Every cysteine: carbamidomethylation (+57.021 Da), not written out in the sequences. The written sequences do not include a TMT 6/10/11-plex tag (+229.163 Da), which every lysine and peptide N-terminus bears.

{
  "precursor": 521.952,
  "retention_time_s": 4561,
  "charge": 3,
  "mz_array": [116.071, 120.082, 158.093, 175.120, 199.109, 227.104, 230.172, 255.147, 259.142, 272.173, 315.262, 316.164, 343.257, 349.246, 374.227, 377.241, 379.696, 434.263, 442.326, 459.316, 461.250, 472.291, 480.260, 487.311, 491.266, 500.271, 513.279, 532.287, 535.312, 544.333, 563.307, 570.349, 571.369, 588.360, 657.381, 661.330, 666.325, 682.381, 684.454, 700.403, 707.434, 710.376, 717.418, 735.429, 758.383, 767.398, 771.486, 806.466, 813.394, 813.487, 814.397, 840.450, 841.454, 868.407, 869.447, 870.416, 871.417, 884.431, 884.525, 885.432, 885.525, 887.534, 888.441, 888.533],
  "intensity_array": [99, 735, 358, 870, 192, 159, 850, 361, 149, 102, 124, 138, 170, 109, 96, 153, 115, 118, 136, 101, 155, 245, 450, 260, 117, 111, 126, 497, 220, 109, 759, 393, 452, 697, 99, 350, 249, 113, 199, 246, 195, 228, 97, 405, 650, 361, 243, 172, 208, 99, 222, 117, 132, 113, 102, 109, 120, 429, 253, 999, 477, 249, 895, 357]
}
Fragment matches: 175.120 -> y1 +R, 461.250 -> y4 +GTQ, 532.287 -> y5 +A, 661.330 -> y6 +E, 758.383 -> y7 +P, 379.696 -> y7(2+), 374.227 -> b2 +SG, 487.311 -> b3 +L, 588.360 -> b4 +T, 735.429 -> b5 +F, 806.466 -> b6 +A, 158.093 -> y1-NH3, 570.349 -> b4-H2O, 717.418 -> b5-H2O, 459.316 -> a3, 707.434 -> a5, 120.082 -> imm F, 230.172 -> tag ion
Shortlist:
- SGLTFAPEAGTQR (prob. 0.99)
Modifications: only the fixed ones; Chemical formula: C65[13C]4H111N18[15N]O22; Theoretical neutral mass: 1562.8256 Da; Matched intensity: 38%; Backbone bonds with an ion: 9 of 12; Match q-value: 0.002

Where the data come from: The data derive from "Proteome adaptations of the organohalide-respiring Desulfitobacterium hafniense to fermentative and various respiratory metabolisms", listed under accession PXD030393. The sample under study is from Desulfitobacterium hafniense DCB-2. Recorded for this sample: strain: DCB-2; material: cells; extract: OFF-Gel peptide fraction; fraction: 06. Cleavage enzyme: trypsin. Instrument used: Orbitrap Fusion Lumos. Fragmentation used: HCD.